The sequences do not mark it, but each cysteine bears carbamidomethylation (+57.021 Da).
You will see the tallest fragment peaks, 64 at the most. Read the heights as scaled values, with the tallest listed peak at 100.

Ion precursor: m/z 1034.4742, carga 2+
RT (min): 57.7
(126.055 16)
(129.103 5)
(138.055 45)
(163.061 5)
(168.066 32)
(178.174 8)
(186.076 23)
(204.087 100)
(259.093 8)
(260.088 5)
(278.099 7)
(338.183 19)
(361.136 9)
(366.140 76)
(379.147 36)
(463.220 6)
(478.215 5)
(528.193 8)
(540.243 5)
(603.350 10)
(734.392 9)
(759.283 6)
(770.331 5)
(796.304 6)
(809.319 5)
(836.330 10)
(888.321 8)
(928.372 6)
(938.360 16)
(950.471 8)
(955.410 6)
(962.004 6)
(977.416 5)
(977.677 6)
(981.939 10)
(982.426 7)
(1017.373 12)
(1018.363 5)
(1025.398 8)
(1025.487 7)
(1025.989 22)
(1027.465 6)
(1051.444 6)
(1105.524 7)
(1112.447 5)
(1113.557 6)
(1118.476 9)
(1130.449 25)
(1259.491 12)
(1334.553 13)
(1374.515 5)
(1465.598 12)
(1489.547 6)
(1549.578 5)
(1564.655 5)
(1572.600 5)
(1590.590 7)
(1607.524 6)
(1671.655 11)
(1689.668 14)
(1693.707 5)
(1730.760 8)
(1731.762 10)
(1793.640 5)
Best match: KFVEVMSEYNATQ(+0.98)SDYR [0.95]
Theoretical neutral mass: 2066.9255 Da; Bonds covered: 9 of 16; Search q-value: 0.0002; Measured neutral mass: 2066.934 Da; Order taken from the database: K1-V3, S7-E8, N10-A11, T12-Q13, S14-D15, Y16-R17
Marked peaks: {"338.183": "y2", "540.243": "y4", "770.331": "y6", "955.410": "y8", "478.215": "y8^2", "1118.476": "y9", "1334.553": "y11", "1465.598": "y12", "1564.655": "y13", "1693.707": "y14", "603.350": "b5", "734.392": "b6", "950.471": "b8", "1730.760": "b15", "1731.762": "b15 iso1"}

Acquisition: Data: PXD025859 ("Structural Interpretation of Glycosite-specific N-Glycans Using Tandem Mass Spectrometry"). Conditions of this sample: organism: Mus musculus; material: brain; treatment: sialidase. Digestion was done with trypsin. Fragmentation: HCD; instrument: Orbitrap Fusion Lumos.